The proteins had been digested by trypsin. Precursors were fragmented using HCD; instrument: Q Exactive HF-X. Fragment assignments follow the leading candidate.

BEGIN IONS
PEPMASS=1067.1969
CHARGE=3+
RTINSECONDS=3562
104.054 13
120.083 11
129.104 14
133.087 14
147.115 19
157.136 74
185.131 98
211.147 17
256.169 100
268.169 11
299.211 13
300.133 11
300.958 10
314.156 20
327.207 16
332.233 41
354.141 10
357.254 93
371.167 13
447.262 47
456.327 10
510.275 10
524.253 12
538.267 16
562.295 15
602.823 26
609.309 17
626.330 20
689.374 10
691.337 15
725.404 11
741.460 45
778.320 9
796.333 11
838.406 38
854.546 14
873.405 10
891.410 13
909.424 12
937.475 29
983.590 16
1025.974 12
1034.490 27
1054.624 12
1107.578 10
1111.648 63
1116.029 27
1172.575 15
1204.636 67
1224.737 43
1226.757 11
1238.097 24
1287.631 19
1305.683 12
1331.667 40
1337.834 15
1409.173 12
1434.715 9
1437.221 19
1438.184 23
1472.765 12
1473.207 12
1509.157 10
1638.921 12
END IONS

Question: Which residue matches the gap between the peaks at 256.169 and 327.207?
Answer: Gap of 71.038 observed, consistent with residue mass 71.037 for alanine (A).

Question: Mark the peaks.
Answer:
256.169 b(3)
185.131 b(2)
157.136 a(2)
1204.636 y(11)
447.262 y(4)
332.233 y(3)
838.406 y(7)
937.475 y(8)
1116.029 y(21)++
602.823 y(11)++
1238.097 y(23)++
626.330 b(8)
1287.631 y(24)++
147.115 y(1)
609.309 b(8)-NH3
327.207 b(4)
538.267 b(7)-NH3
691.337 y(6)
1172.575 y(22)++
562.295 y(5)
129.104 y(1)-H2O
104.054 imm M
299.211 a(4)
1305.683 y(12)
300.133 internal AGGN
268.169 internal PGI
725.404 b(9)
120.083 imm F
1107.578 y(10)

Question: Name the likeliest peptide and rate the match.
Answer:
1) ALAAGGNAVMLGSMFSGTEETPGIVFEDN[Deamidated]GKK (very strong, 99%)

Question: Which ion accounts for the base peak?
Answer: Peak at m/z 256.169, assigned b(3): the first 3 residues (ALA), charge 1+.

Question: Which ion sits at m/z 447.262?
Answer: m/z 447.262 corresponds to y(4), i.e. the last 4 residues (NGKK), charge 1+.